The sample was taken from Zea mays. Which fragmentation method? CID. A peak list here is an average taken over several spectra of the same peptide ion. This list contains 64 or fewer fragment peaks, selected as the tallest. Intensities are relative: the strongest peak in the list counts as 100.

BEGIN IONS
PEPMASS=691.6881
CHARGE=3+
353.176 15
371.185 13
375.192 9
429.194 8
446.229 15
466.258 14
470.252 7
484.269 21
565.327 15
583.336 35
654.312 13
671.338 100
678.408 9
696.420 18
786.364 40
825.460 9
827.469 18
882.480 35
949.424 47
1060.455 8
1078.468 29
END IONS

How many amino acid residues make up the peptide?
Peptide length = 18 residues.

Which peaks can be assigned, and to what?
353.176 is b3-H2O | 371.185 is b3 | 375.192 is y3 | 429.194 is internal-EGIE | 446.229 is y4 | 466.258 is b4-H2O | 484.269 is b4 | 565.327 is b5-H2O | 583.336 is b5 | 654.312 is y6-NH3 | 671.338 is y6 | 678.408 is b6-H2O | 696.420 is b6 | 786.364 is y7 | 825.460 is b7 | 882.480 is b8 | 949.424 is y8 | 1060.455 is y9-H2O | 1078.468 is y9

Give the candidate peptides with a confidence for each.
EQLLVIEGIEYDPQANNK
Match probability: 99%

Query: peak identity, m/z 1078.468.
m/z 1078.468 is labelled y9, which refers to the last 9 residues (EYDPQANNK), charge 1+.

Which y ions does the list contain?
y3, y4, y6, y7, y8 and y9.

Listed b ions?
b3, b4, b5, b6, b7 and b8.